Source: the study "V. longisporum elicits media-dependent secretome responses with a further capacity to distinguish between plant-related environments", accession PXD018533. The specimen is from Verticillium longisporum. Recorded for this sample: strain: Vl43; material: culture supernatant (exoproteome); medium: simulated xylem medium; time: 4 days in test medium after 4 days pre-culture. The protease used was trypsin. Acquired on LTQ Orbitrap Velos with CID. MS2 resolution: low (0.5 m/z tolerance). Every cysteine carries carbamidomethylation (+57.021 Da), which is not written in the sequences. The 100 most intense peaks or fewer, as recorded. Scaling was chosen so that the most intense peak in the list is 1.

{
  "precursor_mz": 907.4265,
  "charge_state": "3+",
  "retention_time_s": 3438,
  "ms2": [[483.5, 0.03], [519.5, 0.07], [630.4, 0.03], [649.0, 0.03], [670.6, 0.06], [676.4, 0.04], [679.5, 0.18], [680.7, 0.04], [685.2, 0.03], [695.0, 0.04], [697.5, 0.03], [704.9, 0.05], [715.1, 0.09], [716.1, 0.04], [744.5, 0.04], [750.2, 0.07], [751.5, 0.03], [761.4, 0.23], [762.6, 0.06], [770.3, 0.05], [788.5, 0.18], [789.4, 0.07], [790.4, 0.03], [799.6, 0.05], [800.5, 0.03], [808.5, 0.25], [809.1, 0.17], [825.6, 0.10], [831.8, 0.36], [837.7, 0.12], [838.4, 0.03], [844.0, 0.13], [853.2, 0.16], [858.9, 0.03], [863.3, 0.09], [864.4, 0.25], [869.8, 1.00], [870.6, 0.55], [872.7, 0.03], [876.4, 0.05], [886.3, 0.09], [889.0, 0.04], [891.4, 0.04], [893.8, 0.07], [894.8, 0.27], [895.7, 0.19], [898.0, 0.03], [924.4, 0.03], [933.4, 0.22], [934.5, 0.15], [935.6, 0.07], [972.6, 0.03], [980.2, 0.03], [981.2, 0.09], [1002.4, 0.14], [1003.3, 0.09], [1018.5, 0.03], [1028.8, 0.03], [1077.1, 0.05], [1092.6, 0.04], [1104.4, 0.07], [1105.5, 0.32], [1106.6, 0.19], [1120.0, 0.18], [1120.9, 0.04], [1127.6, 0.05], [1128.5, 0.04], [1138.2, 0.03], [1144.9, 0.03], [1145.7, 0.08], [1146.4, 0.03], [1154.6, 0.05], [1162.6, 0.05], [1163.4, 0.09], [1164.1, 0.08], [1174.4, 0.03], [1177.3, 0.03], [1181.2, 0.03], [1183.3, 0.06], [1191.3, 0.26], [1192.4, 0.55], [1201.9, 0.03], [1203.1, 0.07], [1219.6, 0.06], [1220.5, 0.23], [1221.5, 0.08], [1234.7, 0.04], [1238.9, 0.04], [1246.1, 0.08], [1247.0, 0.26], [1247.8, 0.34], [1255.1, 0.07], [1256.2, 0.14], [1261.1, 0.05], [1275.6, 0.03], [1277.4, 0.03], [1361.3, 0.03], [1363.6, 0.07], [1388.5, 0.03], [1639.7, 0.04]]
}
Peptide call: LPQGSSFWLEFAHN[Deamidated]GN[Deamidated]GDIEAATTR
Estimated probability: 95%
Modified residues: deamidation on N14 and deamidation on N16
Elemental formula: C120H174N32O41
Calculated mass: 2719.2514 Da
Error: +2.3 ppm
Share of listed intensity explained: 46%
Bond coverage: 13 of 24
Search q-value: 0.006
Measured neutral mass: 2719.258 Da
Residues the ladder does not order: G4-F7, W8-L9, G15-N16, I19-R25
What each peak is: y13^2 679.5; y14^2 715.1; y7 761.4; y7 13C 762.6; y15^2 788.5; b14^2 808.5; y23^3 837.7; y16-H2O^2 844.0; y16^2 853.2; y24^3 869.8; y8 876.4; b8-NH3 886.3; b16^2 894.8; y9 933.4; y9 13C 934.5; y18^2 1002.4; y11 1105.5; y11 13C 1106.6; b10 1145.7; y21^2 or b22-H2O^2 1163.4; y22^2 1191.3; y12 1220.5; y12 13C 1221.5; y23-NH3^2 or y23-H2O^2 1247.0; b12 1363.6